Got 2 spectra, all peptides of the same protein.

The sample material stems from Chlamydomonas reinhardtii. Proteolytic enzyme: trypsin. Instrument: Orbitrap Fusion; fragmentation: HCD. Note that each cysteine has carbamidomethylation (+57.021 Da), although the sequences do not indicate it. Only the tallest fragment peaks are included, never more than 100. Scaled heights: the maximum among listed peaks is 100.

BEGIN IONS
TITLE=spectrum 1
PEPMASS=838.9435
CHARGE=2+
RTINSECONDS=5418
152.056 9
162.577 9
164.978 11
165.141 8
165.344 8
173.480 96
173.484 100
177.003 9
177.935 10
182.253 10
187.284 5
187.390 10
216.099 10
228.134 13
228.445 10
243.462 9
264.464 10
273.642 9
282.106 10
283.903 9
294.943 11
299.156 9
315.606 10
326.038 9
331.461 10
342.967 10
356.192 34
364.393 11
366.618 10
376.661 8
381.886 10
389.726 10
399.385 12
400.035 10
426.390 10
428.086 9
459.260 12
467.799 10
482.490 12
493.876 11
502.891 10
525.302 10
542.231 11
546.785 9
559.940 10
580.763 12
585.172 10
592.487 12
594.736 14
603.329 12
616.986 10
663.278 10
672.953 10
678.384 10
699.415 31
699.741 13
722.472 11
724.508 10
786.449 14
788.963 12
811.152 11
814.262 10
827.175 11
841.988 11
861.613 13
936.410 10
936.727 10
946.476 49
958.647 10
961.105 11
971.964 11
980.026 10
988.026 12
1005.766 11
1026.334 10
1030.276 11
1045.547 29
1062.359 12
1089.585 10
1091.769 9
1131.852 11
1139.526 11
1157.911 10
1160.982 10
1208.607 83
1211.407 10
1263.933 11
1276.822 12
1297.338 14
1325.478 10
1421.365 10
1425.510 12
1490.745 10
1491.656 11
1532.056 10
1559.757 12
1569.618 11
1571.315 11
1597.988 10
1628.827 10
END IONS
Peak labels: b2 (228.134) | b4 (356.192) | y6 (699.415) | y7 (786.449) | y8 (946.476) | y9 (1045.547) | y10 (1208.607)
Sequence: INAGIYVCSPSILNR (prob. 0.99)

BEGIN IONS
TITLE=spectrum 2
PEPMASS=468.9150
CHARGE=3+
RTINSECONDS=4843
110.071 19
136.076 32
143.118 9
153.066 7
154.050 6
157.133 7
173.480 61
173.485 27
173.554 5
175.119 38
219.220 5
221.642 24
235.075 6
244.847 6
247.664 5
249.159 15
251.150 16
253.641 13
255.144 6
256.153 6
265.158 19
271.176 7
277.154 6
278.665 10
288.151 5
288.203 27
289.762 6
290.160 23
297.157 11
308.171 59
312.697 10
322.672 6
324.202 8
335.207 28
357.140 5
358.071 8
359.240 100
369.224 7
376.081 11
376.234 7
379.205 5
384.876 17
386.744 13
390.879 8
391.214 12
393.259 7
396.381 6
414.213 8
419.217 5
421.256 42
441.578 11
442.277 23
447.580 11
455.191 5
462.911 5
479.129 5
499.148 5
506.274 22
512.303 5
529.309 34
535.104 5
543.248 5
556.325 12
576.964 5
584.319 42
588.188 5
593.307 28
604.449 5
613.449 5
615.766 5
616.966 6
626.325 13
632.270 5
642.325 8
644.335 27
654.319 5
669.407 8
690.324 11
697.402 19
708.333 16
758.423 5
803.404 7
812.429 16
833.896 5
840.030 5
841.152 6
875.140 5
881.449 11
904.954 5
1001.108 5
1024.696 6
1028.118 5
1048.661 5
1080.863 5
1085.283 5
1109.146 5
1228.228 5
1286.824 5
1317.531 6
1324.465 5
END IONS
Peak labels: H immonium (110.071) | Y immonium (136.076) | a2 (143.118) | y1 (175.119) | y4-CH4SO^2+ (221.642) | int. SM[+15.9949] (235.075) | int. LY-CO (249.159) | int. LH (251.150) | y4^2+ (253.641) | y5-CH4SO^2+ (265.158) | y2-NH3 (271.176) | int. LY (277.154) | y5-H2O^2+ (288.151) | y2 (288.203) | b3-H2O (290.160) | y5^2+ (297.157) | b3 (308.171) | y3 (359.240) | a4 (393.259) | int. HLY (414.213) | b4 (421.256) | y4-CH4SO (442.277) | prec-CH4SO^3+ (447.580) | prec-H2O^3+ (462.911) | y4 (506.274) | y5-CH4SO (529.309) | a5 (556.325) | b5 (584.319) | y5 (593.307) | y6-CH4SO (644.335) | a6 (669.407) | y6-H2O (690.324) | b6 (697.402) | y6 (708.333) | y7-H2O (803.404) | b7 (812.429) | b8-H2O (881.449)
Sequence: GLHLYLDSM[+15.9949]AIR (prob. 0.99)

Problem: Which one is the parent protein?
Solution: mannose-1-phosphate guanylyltransferase (CHLRE_16g672800v5, A8J3F9).

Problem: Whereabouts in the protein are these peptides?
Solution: INAGIYVCSPSILNR (171-185), GLHLYLDSMAIR (228-239).

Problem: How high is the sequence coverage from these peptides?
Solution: The covered part amounts to 27 of 360 residues (8%).